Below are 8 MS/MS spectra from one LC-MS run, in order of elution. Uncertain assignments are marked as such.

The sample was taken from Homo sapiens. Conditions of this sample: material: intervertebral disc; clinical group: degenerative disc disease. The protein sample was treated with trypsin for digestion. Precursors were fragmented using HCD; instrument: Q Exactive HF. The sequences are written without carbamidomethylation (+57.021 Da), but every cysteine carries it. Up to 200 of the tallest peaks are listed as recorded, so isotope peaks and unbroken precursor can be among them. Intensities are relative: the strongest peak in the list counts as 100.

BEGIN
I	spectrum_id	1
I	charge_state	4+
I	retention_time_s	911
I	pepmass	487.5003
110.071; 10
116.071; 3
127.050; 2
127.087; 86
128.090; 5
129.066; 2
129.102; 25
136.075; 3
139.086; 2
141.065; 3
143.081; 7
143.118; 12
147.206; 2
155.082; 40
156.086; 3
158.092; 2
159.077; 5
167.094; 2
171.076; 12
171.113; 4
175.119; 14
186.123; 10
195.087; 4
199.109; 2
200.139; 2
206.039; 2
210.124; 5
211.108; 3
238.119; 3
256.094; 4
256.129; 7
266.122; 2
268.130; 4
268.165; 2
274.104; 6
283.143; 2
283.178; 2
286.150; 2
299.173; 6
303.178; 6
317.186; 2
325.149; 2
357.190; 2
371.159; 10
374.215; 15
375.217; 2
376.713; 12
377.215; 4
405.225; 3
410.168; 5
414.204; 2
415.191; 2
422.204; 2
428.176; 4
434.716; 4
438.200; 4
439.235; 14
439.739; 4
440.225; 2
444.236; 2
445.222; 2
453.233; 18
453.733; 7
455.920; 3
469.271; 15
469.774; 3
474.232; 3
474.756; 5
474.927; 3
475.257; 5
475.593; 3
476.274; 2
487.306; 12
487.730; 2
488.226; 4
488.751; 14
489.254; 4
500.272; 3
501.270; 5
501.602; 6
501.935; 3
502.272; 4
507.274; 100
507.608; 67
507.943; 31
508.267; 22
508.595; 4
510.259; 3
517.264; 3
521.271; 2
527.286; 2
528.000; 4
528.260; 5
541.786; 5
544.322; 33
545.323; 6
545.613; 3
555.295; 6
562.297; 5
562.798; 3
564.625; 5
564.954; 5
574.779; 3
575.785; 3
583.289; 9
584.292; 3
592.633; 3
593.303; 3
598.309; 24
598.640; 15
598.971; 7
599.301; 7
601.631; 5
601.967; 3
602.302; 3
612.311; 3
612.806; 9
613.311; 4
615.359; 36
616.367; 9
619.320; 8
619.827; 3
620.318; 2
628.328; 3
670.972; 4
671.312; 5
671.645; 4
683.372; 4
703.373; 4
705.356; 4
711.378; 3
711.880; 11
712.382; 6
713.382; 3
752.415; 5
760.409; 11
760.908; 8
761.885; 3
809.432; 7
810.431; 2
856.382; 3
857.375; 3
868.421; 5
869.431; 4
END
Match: unknown
Observed mass: 1945.972 Da

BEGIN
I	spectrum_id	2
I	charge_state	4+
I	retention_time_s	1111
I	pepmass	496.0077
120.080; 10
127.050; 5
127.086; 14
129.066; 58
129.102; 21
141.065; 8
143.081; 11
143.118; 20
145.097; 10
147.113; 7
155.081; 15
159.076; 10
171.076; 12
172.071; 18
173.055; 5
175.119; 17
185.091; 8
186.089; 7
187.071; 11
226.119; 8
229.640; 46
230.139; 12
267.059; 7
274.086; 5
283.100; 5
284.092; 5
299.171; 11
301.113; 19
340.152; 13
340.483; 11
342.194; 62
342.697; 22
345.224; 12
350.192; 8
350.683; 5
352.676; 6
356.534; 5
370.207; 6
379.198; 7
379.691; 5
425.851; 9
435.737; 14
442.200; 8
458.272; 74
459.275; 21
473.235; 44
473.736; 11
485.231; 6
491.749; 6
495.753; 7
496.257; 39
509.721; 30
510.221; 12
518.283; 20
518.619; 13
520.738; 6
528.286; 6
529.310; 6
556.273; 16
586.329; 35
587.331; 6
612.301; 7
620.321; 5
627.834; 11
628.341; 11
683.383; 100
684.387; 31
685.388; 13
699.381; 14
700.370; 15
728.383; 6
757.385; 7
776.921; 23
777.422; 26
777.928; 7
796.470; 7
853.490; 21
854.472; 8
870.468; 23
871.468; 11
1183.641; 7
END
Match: GANGEP[+15.9949]GKAGEKGLP[+15.9949]GAP[+15.9949]GLR
Estimated confidence: likely
Observed mass: 1980.002 Da
Ions assigned: b2 = 129.066; int. P[+15.9949]G-CO = 143.081; int. GE-CO = 159.076; int. P[+15.9949]G = 171.076; int. NG = 172.071; y1 = 175.119; int. AP[+15.9949] = 185.091; int. AN = 186.089; int. GE = 187.071; y4^2 = 229.640; y4^2 isotope = 230.139; b4-NH3 = 283.100; int. P[+15.9949]GK = 299.171; int. NGE = 301.113; y3 = 345.224; y7^2 = 350.192; int. P[+15.9949]GKA = 370.207; y4 = 458.272; y4 isotope = 459.275; precursor-NH3^4 = 491.749; y16^3 = 518.283; y16^3 isotope = 518.619; y5 = 529.310; int. P[+15.9949]GKAGE = 556.273; y6 = 586.329; y6 isotope = 587.331; y13^2 = 627.834; y13^2 isotope = 628.341; y14-NH3^2 = 683.383; y7 = 699.381; y16^2 = 776.921; y16^2 isotope = 777.422; y16^2 2nd isotope = 777.928; y12 = 1183.641

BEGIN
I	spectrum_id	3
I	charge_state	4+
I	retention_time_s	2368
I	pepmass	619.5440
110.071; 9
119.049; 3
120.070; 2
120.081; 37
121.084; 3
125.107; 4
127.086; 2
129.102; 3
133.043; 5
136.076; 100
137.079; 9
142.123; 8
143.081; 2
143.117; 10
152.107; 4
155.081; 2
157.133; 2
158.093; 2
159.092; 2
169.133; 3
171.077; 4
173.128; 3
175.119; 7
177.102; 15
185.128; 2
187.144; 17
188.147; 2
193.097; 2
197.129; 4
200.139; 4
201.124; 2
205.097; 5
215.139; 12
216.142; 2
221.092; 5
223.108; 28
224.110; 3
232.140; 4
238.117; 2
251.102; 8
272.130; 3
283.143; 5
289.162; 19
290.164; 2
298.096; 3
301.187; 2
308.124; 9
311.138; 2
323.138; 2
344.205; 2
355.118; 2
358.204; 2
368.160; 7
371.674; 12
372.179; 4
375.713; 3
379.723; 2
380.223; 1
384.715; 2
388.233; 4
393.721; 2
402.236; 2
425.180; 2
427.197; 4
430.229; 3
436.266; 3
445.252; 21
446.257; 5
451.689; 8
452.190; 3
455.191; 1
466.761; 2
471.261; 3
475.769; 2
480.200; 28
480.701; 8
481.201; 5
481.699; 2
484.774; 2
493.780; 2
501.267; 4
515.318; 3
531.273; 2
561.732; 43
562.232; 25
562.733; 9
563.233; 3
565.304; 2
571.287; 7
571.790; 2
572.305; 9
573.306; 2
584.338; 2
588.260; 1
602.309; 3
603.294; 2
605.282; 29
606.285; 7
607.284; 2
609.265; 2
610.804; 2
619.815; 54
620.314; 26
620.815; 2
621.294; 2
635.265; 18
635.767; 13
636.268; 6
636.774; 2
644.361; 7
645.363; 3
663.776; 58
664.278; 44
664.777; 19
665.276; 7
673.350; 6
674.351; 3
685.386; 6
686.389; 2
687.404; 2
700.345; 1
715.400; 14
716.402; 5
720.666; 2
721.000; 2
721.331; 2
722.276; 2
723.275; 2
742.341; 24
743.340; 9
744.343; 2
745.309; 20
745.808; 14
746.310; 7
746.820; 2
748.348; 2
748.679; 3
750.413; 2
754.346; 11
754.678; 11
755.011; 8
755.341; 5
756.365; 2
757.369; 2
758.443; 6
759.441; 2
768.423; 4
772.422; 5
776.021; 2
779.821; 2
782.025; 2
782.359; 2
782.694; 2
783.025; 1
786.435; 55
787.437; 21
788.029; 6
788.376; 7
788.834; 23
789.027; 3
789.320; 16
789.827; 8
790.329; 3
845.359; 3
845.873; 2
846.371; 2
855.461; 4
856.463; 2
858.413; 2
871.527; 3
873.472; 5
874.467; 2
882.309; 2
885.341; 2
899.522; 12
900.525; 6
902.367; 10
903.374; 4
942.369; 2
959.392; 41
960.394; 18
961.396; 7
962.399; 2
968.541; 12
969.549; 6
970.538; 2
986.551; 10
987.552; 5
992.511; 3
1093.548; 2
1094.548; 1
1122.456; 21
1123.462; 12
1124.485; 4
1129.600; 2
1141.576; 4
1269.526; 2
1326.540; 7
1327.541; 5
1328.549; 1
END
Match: LTTGK[+14.0157]EAALSYGFYGCHCGVGGR
Estimated confidence: probable
Bonds covered: 21 of 22
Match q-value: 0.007
Observed mass: 2474.147 Da
Ions assigned: Imm-H = 110.071; Imm-F = 120.081; Imm-F isotope = 121.084; Imm-C(cam) = 133.043; Imm-Y = 136.076; Imm-Y isotope = 137.079; int. AA = 143.081; int. AL-CO = 157.133; y1-NH3 = 158.093; int. LS-CO = 173.128; y1 = 175.119; int. GF-CO = 177.102; int. AL = 185.128; a2 = 187.144; a2 isotope = 188.147; int. YG-CO = 193.097; b2-H2O = 197.129; int. GK[+14.0157] = 200.139; int. LS = 201.124; int. GF = 205.097; b2 = 215.139; b2 isotope = 216.142; int. YG = 221.092; int. SY-CO = 223.108; int. SY-CO isotope = 224.110; y2 = 232.140; int. SY = 251.102; int. FY-CO = 283.143; y3 = 289.162; y3 isotope = 290.164; int. CH = 298.096; int. TGK[+14.0157] = 301.187; int. SYG = 308.124; int. FY = 311.138; int. GCH = 355.118; b7^2 = 358.204; int. YGF = 368.160; y7^2 = 371.674; y7^2 isotope = 372.179; b8-H2O^2 = 384.715; y4 = 388.233; b8^2 = 393.721; int. TTGK[+14.0157] = 402.236; int. GFYG = 425.180; int. TGK[+14.0157]E = 430.229; y5 = 445.252; y5 isotope = 446.257; y8^2 = 451.689; y8^2 isotope = 452.190; int. SYGF = 455.191; y9^2 = 480.200; y9^2 isotope = 480.701; y9^2 2nd isotope = 481.201; y9^2 3rd isotope = 481.699; b10-H2O^2 = 484.774; b10^2 = 493.780; b5 = 515.318; y10^2 = 561.732; y10^2 isotope = 562.232; y10^2 2nd isotope = 562.733; y10^2 3rd isotope = 563.233; y6-NH3 = 588.260; y6 = 605.282; y6 isotope = 606.285; y6 2nd isotope = 607.284; y11^2 = 635.265; y11^2 isotope = 635.767; y11^2 2nd isotope = 636.268; y11^2 3rd isotope = 636.774; b6 = 644.361; b6 isotope = 645.363; y12^2 = 663.776; y12^2 isotope = 664.278; y12^2 2nd isotope = 664.777; y12^2 3rd isotope = 665.276; a7 = 687.404; b7 = 715.400; b7 isotope = 716.402; y20^3 = 720.666; y20^3 isotope = 721.000; y20^3 2nd isotope = 721.331; y7 = 742.341; y7 isotope = 743.340; y7 2nd isotope = 744.343; y13^2 = 745.309; y13^2 isotope = 745.808; y13^2 2nd isotope = 746.310; y21^3 = 754.346; y21^3 isotope = 754.678; y21^3 2nd isotope = 755.011; y21^3 3rd isotope = 755.341; a8 = 758.443; a8 isotope = 759.441; b8-H2O = 768.423; y14-H2O^2 = 779.821; b8 = 786.435; b8 isotope = 787.437; y22^3 = 788.029; y15^2 = 845.359; b16-H2O^2 = 858.413; a9 = 871.527; y8-NH3 = 885.341; b9 = 899.522; b9 isotope = 900.525; y8 = 902.367; y8 isotope = 903.374; y9-NH3 = 942.369; y9 = 959.392; y9 isotope = 960.394; y9 2nd isotope = 961.396; y9 3rd isotope = 962.399; b10-H2O = 968.541; b10-H2O isotope = 969.549; b10 = 986.551; b10 isotope = 987.552; y10 = 1122.456; y10 isotope = 1123.462; y11 = 1269.526; y12 = 1326.540; y12 isotope = 1327.541; y12 2nd isotope = 1328.549

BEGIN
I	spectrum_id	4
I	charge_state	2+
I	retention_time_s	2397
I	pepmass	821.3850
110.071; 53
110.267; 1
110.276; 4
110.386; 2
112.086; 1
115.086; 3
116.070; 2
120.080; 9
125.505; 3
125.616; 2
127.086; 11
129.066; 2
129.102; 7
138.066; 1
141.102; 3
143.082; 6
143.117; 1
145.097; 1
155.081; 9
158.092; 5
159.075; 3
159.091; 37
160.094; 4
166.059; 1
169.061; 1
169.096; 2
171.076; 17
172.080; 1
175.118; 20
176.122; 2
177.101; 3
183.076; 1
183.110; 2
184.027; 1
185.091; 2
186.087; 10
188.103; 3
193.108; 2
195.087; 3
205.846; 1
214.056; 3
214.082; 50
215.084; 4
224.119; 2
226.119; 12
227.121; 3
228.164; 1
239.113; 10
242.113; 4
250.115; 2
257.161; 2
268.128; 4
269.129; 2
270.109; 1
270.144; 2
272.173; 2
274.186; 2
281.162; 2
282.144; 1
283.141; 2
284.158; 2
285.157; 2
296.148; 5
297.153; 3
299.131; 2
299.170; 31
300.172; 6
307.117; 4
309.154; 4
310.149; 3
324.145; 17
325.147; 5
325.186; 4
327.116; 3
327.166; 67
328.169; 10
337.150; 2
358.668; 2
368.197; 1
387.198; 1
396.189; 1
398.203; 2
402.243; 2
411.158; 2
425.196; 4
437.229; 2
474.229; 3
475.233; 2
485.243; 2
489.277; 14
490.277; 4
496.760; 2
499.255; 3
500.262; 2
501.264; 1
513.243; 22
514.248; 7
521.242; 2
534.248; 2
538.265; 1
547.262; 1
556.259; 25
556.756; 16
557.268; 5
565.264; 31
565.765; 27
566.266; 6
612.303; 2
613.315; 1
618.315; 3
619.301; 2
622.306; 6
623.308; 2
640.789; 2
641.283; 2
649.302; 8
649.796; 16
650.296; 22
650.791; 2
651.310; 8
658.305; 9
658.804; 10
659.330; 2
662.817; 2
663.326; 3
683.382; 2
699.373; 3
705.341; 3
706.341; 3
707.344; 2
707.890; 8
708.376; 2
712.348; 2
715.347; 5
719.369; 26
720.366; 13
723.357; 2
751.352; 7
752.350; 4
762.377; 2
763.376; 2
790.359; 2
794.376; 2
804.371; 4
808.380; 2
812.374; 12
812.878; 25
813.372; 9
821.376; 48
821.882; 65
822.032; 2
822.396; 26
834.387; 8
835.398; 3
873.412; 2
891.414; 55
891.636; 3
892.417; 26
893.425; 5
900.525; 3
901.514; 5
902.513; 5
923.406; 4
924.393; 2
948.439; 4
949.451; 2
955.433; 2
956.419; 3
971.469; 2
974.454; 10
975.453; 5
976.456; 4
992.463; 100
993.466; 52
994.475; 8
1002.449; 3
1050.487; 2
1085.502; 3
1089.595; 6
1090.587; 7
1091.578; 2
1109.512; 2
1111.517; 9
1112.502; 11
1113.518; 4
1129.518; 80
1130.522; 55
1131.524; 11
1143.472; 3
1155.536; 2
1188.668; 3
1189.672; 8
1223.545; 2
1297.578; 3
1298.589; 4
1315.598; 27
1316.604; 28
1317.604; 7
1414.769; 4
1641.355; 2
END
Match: [+27.9949]-NALWHTGDTESQVR
Estimated confidence: probable
Bonds covered: 12 of 13
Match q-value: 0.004
Observed mass: 1640.755 Da
Ions assigned: Imm-H = 110.071; Imm-R-NH3 = 112.086; y1-NH3 = 158.092; int. TG = 159.075; Imm-W = 159.091; Imm-W isotope = 160.094; y1 = 175.118; y1 isotope = 176.122; a2 = 186.087; b2 = 214.082; b2 isotope = 215.084; int. HT = 239.113; y2-NH3 = 257.161; int. LW-CO = 272.173; y2 = 274.186; int. WH-CO = 296.148; a3 = 299.170; int. LW = 300.172; b3-H2O = 309.154; int. WH = 324.145; int. WH isotope = 325.147; b3 = 327.166; b3 isotope = 328.169; y3 = 402.243; int. HTGD = 411.158; int. LWH = 437.229; y4 = 489.277; y4 isotope = 490.277; b4 = 513.243; b4 isotope = 514.248; y10-H2O^2 = 556.259; y10-H2O^2 isotope = 556.756; y10^2 = 565.264; y10^2 isotope = 565.765; y10^2 2nd isotope = 566.266; y5 = 618.315; a5 = 622.306; a5 isotope = 623.308; y11-H2O^2 = 649.302; y11-NH3^2 = 649.796; b5 = 650.296; y11^2 = 658.305; y11^2 isotope = 658.804; y12-NH3^2 = 706.341; y6 = 719.369; y6 isotope = 720.366; a6 = 723.357; b6 = 751.352; b6 isotope = 752.350; b7-H2O = 790.359; b7 = 808.380; precursor-H2O^2 = 812.374; precursor-NH3^2 = 812.878; y7 = 834.387; y7 isotope = 835.398; y8-H2O = 873.412; y8 = 891.414; y8 isotope = 892.417; y8 2nd isotope = 893.425; b8 = 923.406; y9-H2O = 974.454; y9-H2O isotope = 975.453; y9-H2O 2nd isotope = 976.456; y9 = 992.463; y9 isotope = 993.466; y9 2nd isotope = 994.475; y10-H2O = 1111.517; y10-NH3 = 1112.502; y10 = 1129.518; y10 isotope = 1130.522; y10 2nd isotope = 1131.524; y11-H2O = 1297.578; y11-NH3 = 1298.589; y11 = 1315.598; y11 isotope = 1316.604; y11 2nd isotope = 1317.604

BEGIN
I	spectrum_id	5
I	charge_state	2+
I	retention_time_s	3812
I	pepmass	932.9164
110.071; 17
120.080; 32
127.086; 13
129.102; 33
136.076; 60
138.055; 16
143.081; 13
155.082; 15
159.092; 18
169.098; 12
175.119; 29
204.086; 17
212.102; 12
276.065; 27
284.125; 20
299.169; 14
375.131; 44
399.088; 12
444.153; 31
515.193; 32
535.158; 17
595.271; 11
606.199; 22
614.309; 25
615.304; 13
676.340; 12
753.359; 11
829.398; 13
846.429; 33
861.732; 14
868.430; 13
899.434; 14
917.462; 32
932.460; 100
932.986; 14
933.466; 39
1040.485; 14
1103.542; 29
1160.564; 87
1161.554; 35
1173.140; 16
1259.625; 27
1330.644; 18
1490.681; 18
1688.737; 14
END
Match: [+27.9949]-SCVCAVGWAGNGILCGR
Estimated confidence: probable
Bonds covered: 9 of 16
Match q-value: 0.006
Observed mass: 1863.818 Da
Ions assigned: Imm-W = 159.092; y1 = 175.119; b2 = 276.065; b3 = 375.131; b4 = 535.158; b5 = 606.199; y8-NH3 = 829.398; y8 = 846.429; y9 = 917.462; y10 = 1103.542; y11 = 1160.564; y12 = 1259.625; y13 = 1330.644; y14 = 1490.681

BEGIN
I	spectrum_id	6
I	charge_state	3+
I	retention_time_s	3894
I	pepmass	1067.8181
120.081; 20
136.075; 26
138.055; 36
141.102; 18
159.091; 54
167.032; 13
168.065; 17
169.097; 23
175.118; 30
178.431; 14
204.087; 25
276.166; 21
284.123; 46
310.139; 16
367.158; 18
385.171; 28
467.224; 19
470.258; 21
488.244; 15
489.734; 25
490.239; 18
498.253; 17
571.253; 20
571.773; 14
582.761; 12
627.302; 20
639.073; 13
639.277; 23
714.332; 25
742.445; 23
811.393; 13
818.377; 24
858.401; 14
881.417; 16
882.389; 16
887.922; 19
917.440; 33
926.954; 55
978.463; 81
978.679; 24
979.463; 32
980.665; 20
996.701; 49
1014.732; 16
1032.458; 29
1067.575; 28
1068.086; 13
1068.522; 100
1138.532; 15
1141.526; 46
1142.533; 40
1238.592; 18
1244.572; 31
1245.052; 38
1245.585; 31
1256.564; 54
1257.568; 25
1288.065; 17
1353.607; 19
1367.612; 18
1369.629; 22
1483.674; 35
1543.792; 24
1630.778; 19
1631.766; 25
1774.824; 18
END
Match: PADTLESPGEWTTWFNIDYPGGKGDYER
Estimated confidence: confident
Bonds covered: 17 of 27
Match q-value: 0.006
Observed mass: 3200.432 Da
Ions assigned: Imm-F = 120.081; Imm-Y = 136.075; a2 = 141.102; Imm-W = 159.091; b2 = 169.097; y1 = 175.118; b3 = 284.123; b4-H2O = 367.158; b4 = 385.171; y3 = 467.224; a5 = 470.258; y9^2 = 489.734; y9^2 isotope = 490.239; b5 = 498.253; int. PGEWT = 571.253; b6 = 627.302; y5 = 639.277; b7 = 714.332; b8 = 811.393; y8 = 881.417; y9 = 978.463; y9 isotope = 979.463; y10 = 1141.526; y10 isotope = 1142.533; y21^2 = 1244.572; y11 = 1256.564; y11 isotope = 1257.568; y22^2 = 1288.065; b13-H2O = 1367.612; y12 = 1369.629; y13 = 1483.674; y14 = 1630.778

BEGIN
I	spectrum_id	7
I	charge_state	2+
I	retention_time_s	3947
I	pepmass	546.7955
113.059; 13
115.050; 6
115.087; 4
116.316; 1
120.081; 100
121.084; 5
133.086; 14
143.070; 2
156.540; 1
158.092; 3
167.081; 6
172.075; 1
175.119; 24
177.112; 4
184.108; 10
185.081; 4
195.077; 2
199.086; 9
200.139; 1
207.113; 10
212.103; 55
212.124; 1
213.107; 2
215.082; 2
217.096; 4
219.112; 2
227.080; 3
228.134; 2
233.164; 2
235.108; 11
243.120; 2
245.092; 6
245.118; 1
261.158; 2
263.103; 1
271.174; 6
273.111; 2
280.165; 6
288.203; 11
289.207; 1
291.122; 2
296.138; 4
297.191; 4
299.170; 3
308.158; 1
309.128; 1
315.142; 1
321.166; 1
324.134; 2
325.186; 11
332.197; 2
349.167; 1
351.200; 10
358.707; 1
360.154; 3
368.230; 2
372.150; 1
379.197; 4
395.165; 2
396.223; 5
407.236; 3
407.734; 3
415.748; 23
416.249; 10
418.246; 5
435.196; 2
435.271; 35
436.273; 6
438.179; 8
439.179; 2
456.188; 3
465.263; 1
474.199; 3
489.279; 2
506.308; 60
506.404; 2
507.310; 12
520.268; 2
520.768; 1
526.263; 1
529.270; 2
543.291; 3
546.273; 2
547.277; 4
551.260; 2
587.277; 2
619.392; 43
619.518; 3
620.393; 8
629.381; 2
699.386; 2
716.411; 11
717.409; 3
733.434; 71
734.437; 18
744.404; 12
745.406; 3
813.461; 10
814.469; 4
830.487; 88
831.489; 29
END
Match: [+27.9949]-SFPNLAFIR
Estimated confidence: probable
Bonds covered: 8 of 8
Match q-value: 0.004
Observed mass: 1091.576 Da
Ions assigned: Imm-F = 120.081; Imm-F isotope = 121.084; y1-NH3 = 158.092; y1 = 175.119; int. PN-CO = 184.108; int. NL-CO = 200.139; int. PN = 212.103; int. PN isotope = 213.107; int. AF = 219.112; int. NL = 228.134; int. FI-CO = 233.164; a2 = 235.108; b2-H2O = 245.092; int. FI = 261.158; b2 = 263.103; y2-NH3 = 271.174; y2 = 288.203; y2 isotope = 289.207; int. NLA = 299.170; int. PNL = 325.186; int. LAF = 332.197; y6-NH3^2 = 358.707; b3 = 360.154; int. PNLA = 396.223; y7-NH3^2 = 407.236; y7-NH3^2 isotope = 407.734; y7^2 = 415.748; y7^2 isotope = 416.249; y3-NH3 = 418.246; y3 = 435.271; y3 isotope = 436.273; b4-H2O = 456.188; b4 = 474.199; y8^2 = 489.279; y4 = 506.308; y4 isotope = 507.310; int. PNLAF = 543.291; b5 = 587.277; y5 = 619.392; y5 isotope = 620.393; y6-NH3 = 716.411; y6-NH3 isotope = 717.409; y6 = 733.434; y6 isotope = 734.437; y7-NH3 = 813.461; y7-NH3 isotope = 814.469; y7 = 830.487; y7 isotope = 831.489

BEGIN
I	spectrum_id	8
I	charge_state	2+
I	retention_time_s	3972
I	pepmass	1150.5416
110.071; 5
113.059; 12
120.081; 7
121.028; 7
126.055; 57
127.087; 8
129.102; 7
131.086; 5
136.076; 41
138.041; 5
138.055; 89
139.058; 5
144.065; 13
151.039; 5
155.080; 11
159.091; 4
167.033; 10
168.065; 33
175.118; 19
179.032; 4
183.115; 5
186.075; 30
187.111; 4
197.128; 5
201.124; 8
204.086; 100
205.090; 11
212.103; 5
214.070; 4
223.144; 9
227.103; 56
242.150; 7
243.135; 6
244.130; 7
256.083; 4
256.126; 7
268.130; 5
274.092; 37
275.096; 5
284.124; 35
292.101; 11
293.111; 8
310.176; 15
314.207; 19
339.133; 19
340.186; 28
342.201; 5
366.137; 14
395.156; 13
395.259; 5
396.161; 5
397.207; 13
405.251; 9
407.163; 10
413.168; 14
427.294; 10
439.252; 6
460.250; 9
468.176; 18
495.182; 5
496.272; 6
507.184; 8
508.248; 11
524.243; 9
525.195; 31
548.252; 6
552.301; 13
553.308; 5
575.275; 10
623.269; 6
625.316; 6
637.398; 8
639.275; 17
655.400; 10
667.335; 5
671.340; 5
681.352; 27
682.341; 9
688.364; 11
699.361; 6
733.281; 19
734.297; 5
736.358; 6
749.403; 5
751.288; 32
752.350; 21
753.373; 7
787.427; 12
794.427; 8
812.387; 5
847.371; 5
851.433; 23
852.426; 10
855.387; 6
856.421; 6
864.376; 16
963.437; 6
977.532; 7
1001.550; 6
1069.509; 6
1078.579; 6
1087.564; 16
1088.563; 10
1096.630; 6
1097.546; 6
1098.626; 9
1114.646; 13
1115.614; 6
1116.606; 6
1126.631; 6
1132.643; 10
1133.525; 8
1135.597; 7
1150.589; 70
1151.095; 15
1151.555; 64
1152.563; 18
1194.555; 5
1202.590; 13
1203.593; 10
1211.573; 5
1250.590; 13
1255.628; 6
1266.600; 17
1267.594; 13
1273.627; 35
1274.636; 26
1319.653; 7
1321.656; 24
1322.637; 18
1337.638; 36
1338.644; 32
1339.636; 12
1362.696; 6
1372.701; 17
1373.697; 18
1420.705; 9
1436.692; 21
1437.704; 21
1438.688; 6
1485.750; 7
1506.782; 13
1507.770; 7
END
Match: [+27.9949]-FYEGPELVADSNVVLDTTM[+15.9949]R
Estimated confidence: probable
Bonds covered: 12 of 19
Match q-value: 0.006
Observed mass: 2299.069 Da
Ions assigned: Imm-F = 120.081; Imm-Y = 136.076; y1 = 175.118; int. EGP = 284.124; b2 = 339.133; int. PEL = 340.186; int. ELV = 342.201; int. GPEL = 397.207; int. EGPE = 413.168; int. PELV = 439.252; y4-CH4SO = 460.250; b3 = 468.176; b4-H2O = 507.184; y4 = 524.243; b4 = 525.195; y5-CH4SO = 575.275; int. PELVAD = 625.316; y5 = 639.275; y6-CH4SO = 688.364; b6-H2O = 733.281; b6 = 751.288; y6 = 752.350; y7-CH4SO = 787.427; y7 = 851.433; b7 = 864.376; b8 = 963.437; y10-CH4SO = 1087.564; y10-CH4SO isotope = 1088.563; y11-CH4SO = 1202.590; y11-CH4SO isotope = 1203.593; y11 = 1266.600; y11 isotope = 1267.594; y12-CH4SO = 1273.627; y12-CH4SO isotope = 1274.636; y12 = 1337.638; y12 isotope = 1338.644; y12 2nd isotope = 1339.636; y13-CH4SO = 1372.701; y13-CH4SO isotope = 1373.697; y13 = 1436.692; y13 isotope = 1437.704